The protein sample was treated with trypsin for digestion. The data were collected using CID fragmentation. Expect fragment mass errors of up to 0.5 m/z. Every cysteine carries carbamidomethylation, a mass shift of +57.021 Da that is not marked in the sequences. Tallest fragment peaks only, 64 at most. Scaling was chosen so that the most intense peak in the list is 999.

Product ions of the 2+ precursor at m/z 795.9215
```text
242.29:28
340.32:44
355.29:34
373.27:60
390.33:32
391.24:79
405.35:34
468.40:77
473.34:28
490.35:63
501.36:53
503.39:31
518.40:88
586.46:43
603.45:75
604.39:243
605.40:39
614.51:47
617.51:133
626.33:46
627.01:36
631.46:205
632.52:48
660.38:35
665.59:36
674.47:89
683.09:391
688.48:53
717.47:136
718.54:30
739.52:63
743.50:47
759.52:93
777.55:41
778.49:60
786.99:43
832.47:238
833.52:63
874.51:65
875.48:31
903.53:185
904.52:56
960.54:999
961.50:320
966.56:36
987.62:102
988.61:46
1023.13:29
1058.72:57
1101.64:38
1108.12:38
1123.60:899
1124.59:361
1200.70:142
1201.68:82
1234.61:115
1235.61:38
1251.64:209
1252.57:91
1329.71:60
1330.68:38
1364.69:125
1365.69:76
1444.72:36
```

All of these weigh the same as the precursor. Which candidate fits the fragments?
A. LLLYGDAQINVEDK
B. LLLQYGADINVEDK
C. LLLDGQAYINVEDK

Answer: B
Matches among the b and y ions: 17 for A, 24 for B and 16 for C.

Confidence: 99%
Interpreted peaks:
mz,ion
391.24,y3 +EDK
490.35,y4 +V
604.39,y5 +N
717.47,y6 +I
832.47,y7 +D
903.53,y8 +A
960.54,y9 +G
1123.60,y10 +Y
1251.64,y11 +Q
626.33,y11++
1364.69,y12 +L
683.09,y12++
739.52,y13++ +L
340.32,b3 +LLL
468.40,b4 +Q
631.46,b5 +Y
688.48,b6 +G
759.52,b7 +A
874.51,b8 +D
987.62,b9 +I
1101.64,b10 +N
1200.70,b11 +V
1329.71,b12 +E
1444.72,b13 +D
373.27,y3-H2O
473.34,y4-NH3
1234.61,y11-NH3
617.51,y11-H2O++
614.51,b5-NH3
603.45,a5
660.38,a6
786.99,prec-H2O++
605.40,y5 iso1
632.52,b5 iso1
718.54,y6 iso1
833.52,y7 iso1
875.48,b8 iso1
904.52,y8 iso1
961.50,y9 iso1
988.61,b9 iso1
1124.59,y10 iso1
1201.68,b11 iso1
1235.61,y11-NH3 iso1
1252.57,y11 iso1
1330.68,b12 iso1
1365.69,y12 iso1